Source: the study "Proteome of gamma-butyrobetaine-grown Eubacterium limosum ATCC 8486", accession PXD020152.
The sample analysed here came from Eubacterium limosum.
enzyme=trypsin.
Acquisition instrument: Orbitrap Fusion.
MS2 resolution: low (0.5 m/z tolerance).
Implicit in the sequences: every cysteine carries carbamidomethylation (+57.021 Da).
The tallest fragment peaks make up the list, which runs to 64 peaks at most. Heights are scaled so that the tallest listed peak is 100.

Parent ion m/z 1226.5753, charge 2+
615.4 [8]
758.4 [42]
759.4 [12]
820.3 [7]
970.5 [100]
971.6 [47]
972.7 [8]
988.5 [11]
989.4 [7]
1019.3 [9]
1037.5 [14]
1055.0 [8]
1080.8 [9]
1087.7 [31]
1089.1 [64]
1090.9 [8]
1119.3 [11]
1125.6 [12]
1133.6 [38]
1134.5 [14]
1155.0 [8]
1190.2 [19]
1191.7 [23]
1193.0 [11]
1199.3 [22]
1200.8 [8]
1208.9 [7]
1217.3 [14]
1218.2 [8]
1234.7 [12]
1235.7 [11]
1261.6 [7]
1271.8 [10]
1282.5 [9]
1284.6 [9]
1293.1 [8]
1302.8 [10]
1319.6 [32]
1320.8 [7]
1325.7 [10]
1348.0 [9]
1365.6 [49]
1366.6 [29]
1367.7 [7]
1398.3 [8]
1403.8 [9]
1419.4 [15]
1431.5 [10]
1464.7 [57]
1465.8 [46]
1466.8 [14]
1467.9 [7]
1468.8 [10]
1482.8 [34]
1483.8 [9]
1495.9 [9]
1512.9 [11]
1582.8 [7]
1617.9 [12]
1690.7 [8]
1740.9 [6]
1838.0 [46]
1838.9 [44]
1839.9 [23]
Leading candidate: SGMPELPLYVMTYPDPIDEER (confident)
Monoisotopic mass: 2451.1338 Da
Intensity explained: 65%
Cleavages seen: 10 of 20
Source protein: N-acetyltransferase (B2M23_18050, A0AAC9W4M4)
Position in protein: 142-162
Organism: Eubacterium limosum
Measured neutral mass: 2451.136 Da
Stretches of unproven order: S1-G2, P4-L6, L8-Y9, P14-D15, P16-R21
Fragment ions: 758.4 y6; 970.5 y8; 1133.6 y9; 1234.7 y10; 1365.6 y11; 1464.7 y12; 1740.9 y14; 1838.0 y15; 1089.1 y18 2+; 1155.0 y19 2+; 615.4 b6; 988.5 b9; 1087.7 b10; 1319.6 b12; 1482.8 b13; 759.4 y6 isotope; 971.6 y8 isotope; 989.4 b9 isotope; 1134.5 y9 isotope; 1235.7 y10 isotope; 1320.8 b12 isotope; 1366.6 y11 isotope; 1465.8 y12 isotope; 1483.8 b13 isotope; 1838.9 y15 isotope